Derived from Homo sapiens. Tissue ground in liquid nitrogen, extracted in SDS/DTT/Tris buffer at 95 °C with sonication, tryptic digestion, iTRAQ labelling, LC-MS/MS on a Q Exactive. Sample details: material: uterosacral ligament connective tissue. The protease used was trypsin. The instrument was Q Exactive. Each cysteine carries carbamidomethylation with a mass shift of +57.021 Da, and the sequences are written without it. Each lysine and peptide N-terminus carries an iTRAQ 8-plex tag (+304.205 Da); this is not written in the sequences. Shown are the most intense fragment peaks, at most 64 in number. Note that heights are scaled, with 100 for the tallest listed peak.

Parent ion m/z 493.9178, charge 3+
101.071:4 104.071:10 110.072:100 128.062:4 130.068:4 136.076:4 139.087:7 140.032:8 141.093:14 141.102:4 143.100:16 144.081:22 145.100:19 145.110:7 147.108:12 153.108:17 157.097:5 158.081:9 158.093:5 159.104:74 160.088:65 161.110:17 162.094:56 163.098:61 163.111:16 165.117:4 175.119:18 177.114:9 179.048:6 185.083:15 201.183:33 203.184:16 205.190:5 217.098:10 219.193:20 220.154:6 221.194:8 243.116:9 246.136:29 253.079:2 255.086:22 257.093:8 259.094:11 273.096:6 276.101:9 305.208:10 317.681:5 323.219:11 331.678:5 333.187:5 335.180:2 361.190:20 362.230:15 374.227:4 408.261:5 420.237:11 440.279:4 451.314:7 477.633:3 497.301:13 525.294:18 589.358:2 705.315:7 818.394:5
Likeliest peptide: GYHLNEEGTR (uncertain, 60%); or anything else (uncertain, 40%)
Assignments: 110.072: imm H | 525.294: b_2 | 175.119: y_1 | 362.230: b_1 | 497.301: a_2 | 305.208: tag ion | 705.315: y_6 | 818.394: y_7 | 331.678: b_3++ | 158.093: y_1-NH3 | 333.187: y_3 | 136.076: imm Y